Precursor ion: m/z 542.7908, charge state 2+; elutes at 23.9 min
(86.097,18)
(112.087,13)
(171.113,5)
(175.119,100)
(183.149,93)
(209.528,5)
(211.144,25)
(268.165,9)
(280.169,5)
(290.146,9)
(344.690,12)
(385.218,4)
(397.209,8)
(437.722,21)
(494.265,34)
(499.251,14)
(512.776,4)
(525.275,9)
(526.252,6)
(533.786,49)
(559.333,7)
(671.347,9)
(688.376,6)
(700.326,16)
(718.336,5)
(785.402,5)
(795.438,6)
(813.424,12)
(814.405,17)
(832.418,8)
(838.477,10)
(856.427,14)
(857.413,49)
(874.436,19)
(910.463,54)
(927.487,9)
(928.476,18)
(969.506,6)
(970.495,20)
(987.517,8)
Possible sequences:
* PLGEELRDR (prob. 0.99)
Modifications: none
Calculated mass: 1083.5673 Da
Mass error: -0.2 ppm
From protein: Apolipoprotein A-I (APOA1, A0A452S0P0)
Residues the ladder does not order: L6-R7
Peaks accounted for:
m/z 175.119: y(1)
m/z 290.146: y(2)
m/z 559.333: y(4)
m/z 280.169: y(4)^2
m/z 688.376: y(5)
m/z 344.690: y(5)^2
m/z 874.436: y(7)
m/z 437.722: y(7)^2
m/z 987.517: y(8)
m/z 494.265: y(8)^2
m/z 211.144: b(2)
m/z 268.165: b(3)
m/z 397.209: b(4)
m/z 526.252: b(5)
m/z 795.438: b(7)
m/z 910.463: b(8)
m/z 671.347: y(5)-NH3
m/z 856.427: y(7)-H2O
m/z 857.413: y(7)-NH3
m/z 969.506: y(8)-H2O
m/z 970.495: y(8)-NH3
m/z 183.149: a(2)
m/z 533.786: p-H2O^2
m/z 171.113: int. LG
m/z 385.218: int. LRD
m/z 86.097: L/I immonium
m/z 112.087: R-NH3 immonium

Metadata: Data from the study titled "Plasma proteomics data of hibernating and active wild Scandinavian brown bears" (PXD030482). In terms of species, the sample is from Ursus arctos arctos. Experimental condition: material: blood plasma (EDTA); extract: 50K MWCO filter permeate. Proteolytic enzyme: trypsin. Fragmentation: HCD; instrument: Q Exactive HF.